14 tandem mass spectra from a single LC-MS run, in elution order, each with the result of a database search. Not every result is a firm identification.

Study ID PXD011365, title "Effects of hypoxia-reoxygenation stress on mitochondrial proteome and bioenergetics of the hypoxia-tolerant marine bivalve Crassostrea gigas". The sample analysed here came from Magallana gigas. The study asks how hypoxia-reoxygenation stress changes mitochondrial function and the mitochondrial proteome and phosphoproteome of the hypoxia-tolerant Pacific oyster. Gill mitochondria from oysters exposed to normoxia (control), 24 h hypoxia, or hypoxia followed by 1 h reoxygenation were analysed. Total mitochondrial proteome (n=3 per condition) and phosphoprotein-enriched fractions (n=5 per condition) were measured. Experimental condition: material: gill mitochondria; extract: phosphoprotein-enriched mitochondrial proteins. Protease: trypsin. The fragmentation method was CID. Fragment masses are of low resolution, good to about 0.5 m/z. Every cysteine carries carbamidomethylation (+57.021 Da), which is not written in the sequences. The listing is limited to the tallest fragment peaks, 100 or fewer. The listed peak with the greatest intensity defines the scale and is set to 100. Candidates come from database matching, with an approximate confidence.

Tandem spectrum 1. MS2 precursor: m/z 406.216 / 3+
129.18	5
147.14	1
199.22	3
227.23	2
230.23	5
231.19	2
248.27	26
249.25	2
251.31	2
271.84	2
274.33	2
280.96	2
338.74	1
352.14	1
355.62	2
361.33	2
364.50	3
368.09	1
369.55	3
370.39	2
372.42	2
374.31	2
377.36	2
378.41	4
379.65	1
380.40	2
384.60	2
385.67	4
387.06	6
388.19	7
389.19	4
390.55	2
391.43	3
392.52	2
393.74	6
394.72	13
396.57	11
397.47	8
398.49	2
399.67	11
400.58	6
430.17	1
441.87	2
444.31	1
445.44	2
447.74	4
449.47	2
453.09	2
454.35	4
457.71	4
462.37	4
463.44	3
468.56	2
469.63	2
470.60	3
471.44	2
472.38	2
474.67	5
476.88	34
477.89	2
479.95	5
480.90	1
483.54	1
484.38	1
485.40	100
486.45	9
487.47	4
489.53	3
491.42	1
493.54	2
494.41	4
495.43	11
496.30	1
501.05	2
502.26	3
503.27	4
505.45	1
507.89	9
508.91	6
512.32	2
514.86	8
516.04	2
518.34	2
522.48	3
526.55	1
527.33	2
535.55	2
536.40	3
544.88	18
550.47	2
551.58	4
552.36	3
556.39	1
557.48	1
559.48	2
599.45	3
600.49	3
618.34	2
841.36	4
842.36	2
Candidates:
1. KFENVHVDTK (confidence 75%)
Peak annotations: [(485.40, "b8++"), (248.27, "y2+ or a2+"), (544.88, "y9++"), (388.19, "b3-NH3+"), (599.45, "y5+"), (502.26, "b4-NH3+")]

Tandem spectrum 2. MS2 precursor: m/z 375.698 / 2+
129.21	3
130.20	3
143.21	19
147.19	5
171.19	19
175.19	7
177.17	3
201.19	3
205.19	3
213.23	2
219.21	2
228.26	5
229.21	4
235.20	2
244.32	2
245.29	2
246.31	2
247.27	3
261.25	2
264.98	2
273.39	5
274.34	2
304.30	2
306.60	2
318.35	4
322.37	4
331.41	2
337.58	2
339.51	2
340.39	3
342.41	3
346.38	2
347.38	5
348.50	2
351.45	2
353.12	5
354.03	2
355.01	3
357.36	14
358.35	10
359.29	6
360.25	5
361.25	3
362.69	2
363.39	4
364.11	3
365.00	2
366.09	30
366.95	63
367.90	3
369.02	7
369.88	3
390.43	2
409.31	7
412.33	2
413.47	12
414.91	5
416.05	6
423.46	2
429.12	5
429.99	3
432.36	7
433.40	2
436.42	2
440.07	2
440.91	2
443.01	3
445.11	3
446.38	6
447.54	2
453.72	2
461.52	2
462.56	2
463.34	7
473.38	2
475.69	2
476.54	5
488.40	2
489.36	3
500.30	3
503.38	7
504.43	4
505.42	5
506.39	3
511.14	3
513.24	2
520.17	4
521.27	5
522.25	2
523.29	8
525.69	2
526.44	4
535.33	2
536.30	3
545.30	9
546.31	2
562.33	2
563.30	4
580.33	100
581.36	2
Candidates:
1. GLGNSFR (confidence 85%)
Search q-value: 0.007
Residues the ladder does not order: G1-L2, S5-F6
Peak annotations: [(580.33, "y5+"), (366.95, "precursor-H2O++"), (143.21, "a2+"), (171.19, "b2+"), (523.29, "y4+"), (409.31, "y3+"), (175.19, "y1+"), (228.26, "b3+"), (581.36, "y5+ M+1")]

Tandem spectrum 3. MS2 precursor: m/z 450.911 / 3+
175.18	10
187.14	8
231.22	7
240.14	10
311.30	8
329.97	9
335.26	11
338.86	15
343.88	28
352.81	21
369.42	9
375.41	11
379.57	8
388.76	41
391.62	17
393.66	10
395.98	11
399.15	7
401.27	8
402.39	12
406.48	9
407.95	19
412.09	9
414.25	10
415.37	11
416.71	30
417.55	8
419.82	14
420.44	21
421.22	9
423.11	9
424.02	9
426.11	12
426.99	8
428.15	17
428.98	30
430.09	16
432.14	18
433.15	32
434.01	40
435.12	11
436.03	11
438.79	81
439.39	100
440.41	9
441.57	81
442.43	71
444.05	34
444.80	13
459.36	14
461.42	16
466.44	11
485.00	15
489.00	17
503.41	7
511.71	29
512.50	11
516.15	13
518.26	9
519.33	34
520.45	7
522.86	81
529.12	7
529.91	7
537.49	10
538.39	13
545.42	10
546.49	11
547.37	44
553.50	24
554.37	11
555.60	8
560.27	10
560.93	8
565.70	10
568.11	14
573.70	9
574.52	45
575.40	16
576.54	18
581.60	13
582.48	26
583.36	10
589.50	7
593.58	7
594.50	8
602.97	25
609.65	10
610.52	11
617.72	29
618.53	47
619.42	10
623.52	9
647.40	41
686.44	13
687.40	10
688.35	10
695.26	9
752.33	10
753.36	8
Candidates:
1. KFVGGSQQVCLK (confidence 95%)
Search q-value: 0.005
Residues the ladder does not order: K1-F2, G4-Q7, L11-K12
Peak annotations: [(647.40, "y5+"), (519.33, "y4+"), (416.71, "b8++"), (602.97, "b11++ or y11-H2O++"), (352.81, "b7++"), (489.00, "y9++"), (538.39, "y10++"), (466.44, "b9++"), (546.49, "b10++"), (375.41, "b3+"), (520.45, "y4+ M+1")]

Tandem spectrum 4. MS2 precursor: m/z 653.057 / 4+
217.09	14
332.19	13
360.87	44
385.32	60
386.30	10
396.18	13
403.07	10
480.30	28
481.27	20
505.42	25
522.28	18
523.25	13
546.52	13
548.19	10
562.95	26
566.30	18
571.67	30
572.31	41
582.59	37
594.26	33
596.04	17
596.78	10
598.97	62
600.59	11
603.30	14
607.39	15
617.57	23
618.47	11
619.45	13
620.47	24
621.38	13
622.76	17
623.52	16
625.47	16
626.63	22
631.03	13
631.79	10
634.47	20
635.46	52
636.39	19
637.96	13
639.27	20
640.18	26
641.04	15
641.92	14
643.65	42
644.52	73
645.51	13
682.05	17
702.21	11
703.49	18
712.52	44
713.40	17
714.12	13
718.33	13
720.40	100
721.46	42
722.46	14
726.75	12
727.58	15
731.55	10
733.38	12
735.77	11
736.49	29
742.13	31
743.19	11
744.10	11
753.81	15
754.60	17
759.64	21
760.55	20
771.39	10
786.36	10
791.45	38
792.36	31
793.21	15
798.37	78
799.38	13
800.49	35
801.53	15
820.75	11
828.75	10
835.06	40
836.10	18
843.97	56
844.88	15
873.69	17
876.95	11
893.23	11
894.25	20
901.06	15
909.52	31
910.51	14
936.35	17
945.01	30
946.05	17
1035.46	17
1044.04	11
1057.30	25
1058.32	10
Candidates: unassigned

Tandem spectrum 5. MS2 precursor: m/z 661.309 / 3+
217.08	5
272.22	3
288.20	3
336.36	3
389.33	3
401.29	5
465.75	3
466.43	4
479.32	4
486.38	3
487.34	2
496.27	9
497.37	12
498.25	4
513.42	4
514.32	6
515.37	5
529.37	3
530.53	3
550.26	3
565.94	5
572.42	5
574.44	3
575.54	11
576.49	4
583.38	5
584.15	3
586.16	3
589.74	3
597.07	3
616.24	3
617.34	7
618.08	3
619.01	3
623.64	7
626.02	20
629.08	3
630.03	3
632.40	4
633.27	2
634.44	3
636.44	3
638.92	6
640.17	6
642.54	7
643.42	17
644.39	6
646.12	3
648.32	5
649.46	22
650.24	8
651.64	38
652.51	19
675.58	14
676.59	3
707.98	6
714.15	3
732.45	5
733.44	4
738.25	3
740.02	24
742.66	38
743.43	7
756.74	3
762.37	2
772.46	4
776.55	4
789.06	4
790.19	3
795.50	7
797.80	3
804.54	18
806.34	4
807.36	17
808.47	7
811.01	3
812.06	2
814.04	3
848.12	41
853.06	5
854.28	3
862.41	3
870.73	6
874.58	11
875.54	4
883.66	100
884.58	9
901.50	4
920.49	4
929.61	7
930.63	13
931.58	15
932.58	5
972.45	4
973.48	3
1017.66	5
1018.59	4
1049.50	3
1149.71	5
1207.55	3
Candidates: no peptide assigned

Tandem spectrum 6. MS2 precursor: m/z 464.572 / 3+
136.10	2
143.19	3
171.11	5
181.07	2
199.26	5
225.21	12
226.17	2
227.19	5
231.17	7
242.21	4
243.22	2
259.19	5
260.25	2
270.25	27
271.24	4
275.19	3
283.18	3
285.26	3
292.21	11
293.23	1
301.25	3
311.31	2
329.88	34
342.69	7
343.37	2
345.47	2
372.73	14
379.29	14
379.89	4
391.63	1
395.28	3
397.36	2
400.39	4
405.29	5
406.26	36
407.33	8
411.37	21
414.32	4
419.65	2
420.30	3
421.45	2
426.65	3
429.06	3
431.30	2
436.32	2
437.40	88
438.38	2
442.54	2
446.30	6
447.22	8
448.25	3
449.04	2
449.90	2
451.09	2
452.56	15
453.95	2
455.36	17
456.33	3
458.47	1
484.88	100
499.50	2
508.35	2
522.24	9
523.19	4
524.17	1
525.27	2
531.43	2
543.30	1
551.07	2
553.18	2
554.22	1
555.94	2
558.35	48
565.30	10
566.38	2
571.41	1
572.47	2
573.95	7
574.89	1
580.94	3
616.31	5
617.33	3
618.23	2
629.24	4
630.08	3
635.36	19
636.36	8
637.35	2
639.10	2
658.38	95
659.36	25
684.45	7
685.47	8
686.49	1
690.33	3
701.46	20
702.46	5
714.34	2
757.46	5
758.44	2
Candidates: no peptide assigned

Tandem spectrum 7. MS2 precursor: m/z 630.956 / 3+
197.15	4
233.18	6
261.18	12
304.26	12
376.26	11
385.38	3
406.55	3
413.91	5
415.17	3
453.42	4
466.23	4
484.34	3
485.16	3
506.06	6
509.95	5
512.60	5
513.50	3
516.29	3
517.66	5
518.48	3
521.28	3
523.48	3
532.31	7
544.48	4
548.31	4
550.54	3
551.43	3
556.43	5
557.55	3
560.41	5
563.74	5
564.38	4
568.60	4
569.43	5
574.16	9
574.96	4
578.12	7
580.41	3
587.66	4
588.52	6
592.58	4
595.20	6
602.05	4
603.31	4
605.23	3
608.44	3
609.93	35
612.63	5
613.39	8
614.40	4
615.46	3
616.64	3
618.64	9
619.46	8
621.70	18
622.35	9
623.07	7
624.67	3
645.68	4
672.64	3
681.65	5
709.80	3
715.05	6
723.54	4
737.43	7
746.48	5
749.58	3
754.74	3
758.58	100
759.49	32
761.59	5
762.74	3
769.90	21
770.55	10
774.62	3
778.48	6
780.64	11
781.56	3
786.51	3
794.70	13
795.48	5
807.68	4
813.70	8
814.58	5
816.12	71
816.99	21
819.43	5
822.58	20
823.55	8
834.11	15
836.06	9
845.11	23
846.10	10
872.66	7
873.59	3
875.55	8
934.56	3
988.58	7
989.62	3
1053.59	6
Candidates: unidentified

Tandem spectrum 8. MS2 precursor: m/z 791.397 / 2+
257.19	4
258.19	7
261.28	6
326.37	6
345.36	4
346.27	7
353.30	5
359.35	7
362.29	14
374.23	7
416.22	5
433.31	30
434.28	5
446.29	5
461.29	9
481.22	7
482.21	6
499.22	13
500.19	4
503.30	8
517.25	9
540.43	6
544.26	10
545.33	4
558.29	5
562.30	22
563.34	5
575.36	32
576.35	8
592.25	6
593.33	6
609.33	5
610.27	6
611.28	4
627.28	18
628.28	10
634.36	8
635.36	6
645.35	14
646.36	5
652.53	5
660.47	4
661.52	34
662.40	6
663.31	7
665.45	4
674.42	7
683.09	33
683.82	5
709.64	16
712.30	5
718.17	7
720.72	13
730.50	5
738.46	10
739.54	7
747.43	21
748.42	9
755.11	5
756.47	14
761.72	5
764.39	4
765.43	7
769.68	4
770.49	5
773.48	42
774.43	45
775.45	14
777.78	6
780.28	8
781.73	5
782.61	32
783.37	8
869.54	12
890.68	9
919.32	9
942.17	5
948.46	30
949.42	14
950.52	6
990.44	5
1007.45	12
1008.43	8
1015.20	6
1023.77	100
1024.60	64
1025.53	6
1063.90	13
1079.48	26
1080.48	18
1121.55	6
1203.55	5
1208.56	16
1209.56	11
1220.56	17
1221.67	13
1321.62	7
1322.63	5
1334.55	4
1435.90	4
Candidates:
1. FLLEMCNVNVNTK (confidence 90%)
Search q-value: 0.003
Residues the ladder does not order: F1-L2, C6-N7, T12-K13
Peak annotations: [(661.52, "y11++"), (575.36, "y5+"), (782.61, "precursor-H2O++"), (948.46, "y8+"), (1079.48, "y9+"), (1080.48, "y9+ M+1"), (1220.56, "b10+"), (1208.56, "y10+"), (362.29, "y3+"), (949.42, "y8+ M+1"), (1221.67, "b10+ M+1"), (1007.45, "b8+"), (1209.56, "y10+ M+1"), (461.29, "y4+"), (1008.43, "b8+ M+1"), (576.35, "y5+ M+1"), (503.30, "b4+"), (634.36, "b5+"), (674.42, "y6+"), (346.27, "a3+"), (374.23, "b3+"), (1321.62, "y11+"), (261.28, "b2+"), (1121.55, "b9+"), (1203.55, "b10-NH3+"), (770.49, "y7-H2O+"), (990.44, "b8-NH3+"), (558.29, "y5-NH3+"), (1322.63, "y11+ M+1"), (1334.55, "b11+")]

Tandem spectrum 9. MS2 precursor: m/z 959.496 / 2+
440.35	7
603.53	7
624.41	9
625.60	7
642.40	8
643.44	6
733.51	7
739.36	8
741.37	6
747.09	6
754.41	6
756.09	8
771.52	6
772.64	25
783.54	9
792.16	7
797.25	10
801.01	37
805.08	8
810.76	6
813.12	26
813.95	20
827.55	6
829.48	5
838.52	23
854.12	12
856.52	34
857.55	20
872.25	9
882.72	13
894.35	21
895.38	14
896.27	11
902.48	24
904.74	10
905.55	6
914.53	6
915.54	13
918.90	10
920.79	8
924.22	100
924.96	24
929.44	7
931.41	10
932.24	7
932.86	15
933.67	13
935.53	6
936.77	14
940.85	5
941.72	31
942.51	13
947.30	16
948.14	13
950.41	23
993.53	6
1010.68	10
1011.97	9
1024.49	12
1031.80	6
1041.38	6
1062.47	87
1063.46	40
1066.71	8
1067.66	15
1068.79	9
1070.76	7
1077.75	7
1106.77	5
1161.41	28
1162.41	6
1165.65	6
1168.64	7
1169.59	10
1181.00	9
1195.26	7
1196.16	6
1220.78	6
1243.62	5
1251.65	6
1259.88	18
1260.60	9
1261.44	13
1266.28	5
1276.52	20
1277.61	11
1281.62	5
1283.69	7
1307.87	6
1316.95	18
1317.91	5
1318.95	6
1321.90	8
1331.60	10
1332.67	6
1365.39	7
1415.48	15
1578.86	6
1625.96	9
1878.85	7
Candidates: unknown

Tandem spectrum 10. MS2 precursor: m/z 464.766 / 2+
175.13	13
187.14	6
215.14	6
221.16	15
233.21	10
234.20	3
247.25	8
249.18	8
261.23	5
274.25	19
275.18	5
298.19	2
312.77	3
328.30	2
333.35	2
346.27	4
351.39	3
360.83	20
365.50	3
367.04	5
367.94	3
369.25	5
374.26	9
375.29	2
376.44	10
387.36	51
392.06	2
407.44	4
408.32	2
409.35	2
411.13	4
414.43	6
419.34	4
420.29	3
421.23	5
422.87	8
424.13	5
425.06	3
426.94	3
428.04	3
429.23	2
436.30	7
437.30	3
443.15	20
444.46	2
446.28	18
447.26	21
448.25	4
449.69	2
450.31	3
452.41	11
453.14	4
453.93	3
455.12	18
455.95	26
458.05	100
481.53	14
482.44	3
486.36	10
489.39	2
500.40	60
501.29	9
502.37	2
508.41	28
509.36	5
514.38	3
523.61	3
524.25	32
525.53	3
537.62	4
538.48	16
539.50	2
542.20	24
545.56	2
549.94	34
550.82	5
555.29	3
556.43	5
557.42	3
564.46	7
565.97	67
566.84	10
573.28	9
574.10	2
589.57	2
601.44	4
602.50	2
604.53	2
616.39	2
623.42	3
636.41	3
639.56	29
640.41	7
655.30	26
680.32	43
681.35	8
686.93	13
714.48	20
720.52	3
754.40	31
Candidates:
1. [-17.0265]-QPFSVIVR (confidence 95%)
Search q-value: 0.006
Residues the ladder does not order: Q1-P2
Peak annotations: [(387.36, "y3+"), (524.25, "b5-H2O+"), (754.40, "b7+"), (455.95, "precursor-H2O++"), (655.30, "b6+"), (542.20, "b5+"), (360.83, "y6++"), (443.15, "b4+"), (274.25, "y2+"), (175.13, "y1+"), (486.36, "y4+"), (573.28, "y5+"), (369.25, "y3-H2O+"), (720.52, "y6+"), (574.10, "y5+ M+1")]

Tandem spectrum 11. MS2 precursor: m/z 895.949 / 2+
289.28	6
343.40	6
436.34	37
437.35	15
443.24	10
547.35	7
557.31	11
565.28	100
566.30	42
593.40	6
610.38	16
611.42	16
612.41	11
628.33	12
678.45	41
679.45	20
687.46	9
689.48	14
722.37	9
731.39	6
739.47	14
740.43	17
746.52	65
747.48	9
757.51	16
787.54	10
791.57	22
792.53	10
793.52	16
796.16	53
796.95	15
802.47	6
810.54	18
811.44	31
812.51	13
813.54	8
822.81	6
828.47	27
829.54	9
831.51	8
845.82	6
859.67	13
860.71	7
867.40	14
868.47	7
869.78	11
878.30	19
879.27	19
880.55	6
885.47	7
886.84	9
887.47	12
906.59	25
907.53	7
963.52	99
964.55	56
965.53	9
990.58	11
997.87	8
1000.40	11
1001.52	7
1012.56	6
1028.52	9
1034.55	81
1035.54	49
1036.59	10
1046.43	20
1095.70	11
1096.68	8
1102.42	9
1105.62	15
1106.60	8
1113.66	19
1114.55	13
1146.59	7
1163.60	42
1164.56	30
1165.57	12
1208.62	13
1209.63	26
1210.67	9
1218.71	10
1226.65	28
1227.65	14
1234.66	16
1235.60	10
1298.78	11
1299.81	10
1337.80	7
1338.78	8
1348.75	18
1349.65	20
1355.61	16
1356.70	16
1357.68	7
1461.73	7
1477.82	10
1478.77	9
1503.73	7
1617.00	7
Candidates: unassigned

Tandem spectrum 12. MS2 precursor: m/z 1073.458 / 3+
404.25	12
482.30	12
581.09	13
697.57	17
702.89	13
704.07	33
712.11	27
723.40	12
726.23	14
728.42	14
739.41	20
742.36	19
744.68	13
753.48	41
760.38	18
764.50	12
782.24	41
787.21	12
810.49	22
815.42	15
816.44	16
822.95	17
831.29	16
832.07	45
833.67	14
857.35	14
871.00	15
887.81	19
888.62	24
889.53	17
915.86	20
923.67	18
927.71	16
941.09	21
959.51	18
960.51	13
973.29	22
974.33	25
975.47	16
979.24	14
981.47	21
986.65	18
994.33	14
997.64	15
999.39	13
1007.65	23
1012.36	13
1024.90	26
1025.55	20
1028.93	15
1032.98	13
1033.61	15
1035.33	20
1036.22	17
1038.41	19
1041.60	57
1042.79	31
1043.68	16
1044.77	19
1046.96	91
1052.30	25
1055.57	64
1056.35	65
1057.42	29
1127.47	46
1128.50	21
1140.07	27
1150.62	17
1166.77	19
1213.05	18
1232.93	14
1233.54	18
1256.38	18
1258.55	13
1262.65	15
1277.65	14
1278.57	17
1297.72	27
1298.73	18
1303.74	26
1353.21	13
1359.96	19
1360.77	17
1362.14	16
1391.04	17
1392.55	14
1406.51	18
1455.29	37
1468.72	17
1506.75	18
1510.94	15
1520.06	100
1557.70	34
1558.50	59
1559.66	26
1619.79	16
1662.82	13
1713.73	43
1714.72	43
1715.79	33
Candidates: unknown

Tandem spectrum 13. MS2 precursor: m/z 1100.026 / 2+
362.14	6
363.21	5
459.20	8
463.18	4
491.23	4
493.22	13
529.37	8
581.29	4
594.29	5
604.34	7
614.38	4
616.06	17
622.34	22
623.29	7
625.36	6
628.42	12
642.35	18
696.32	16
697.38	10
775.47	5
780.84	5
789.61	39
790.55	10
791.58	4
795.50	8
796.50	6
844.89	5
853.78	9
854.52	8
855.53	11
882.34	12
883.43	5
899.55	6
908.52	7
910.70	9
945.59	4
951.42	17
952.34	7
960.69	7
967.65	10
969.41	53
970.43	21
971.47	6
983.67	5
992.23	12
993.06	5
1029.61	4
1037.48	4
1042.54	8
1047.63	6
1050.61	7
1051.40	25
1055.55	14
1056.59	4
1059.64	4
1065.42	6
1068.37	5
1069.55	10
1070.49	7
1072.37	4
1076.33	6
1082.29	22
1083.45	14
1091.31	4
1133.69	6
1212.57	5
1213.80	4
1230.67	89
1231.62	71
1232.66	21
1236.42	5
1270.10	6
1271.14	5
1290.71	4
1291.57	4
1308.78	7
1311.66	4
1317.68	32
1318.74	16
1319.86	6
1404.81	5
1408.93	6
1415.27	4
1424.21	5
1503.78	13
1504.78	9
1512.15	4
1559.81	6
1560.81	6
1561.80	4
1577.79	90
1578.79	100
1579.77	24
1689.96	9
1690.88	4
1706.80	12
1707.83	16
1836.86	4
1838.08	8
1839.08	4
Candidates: no reliable match

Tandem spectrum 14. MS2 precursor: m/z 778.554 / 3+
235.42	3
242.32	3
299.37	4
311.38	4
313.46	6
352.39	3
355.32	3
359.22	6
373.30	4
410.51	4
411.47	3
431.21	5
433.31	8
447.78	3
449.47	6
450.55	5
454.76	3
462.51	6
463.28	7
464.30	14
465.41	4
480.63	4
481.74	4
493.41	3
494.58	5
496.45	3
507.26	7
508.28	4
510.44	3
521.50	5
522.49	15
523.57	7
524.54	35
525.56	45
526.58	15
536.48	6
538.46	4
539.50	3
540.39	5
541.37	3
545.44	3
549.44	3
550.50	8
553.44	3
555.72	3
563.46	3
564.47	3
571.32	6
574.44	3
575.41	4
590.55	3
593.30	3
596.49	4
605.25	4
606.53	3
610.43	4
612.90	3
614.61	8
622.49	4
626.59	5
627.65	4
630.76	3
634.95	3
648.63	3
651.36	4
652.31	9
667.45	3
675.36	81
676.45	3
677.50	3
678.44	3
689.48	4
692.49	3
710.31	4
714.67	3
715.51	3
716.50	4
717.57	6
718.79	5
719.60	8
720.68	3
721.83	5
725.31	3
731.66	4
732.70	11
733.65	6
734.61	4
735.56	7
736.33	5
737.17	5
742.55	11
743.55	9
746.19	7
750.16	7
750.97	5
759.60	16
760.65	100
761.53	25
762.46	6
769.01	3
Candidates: no reliable match